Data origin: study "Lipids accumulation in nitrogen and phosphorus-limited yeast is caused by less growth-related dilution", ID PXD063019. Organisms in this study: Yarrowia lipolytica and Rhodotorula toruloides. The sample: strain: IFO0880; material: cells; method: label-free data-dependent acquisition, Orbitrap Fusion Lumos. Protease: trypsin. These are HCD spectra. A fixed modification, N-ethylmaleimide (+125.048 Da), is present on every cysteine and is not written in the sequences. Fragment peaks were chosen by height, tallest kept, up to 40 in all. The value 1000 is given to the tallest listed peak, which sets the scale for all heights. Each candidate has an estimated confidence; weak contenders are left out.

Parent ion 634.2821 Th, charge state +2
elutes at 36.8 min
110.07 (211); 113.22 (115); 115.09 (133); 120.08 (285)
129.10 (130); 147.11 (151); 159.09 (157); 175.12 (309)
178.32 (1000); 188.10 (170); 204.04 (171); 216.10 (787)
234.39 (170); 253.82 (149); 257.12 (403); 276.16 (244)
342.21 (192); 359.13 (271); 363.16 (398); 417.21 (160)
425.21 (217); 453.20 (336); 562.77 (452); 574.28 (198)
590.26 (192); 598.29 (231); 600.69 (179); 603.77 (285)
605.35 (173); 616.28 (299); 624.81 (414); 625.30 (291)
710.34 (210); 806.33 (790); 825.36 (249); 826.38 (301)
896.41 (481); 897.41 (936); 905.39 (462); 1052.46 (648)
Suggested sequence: TNFVSEHPSSY
Confidence: 0.99
Lower-ranked matches: none in contention
Mods: none | Formula: C56H78N14O20 | Theoretical neutral mass: 1266.5517 Da | Intensity explained: 33% | Bonds covered: 5 of 10 | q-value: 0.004 | Cleavage: one end was not made by the enzyme | Residues the ladder does not order: T1-N2, S5-E6, P8-Y11
Marked peaks: Imm-H at 110.07, Imm-F at 120.08, a2 at 188.10, b2 at 216.10, b3 at 363.16, y4 at 453.20, y5 at 590.26, y7 at 806.33, y8 at 905.39, y9 at 1052.46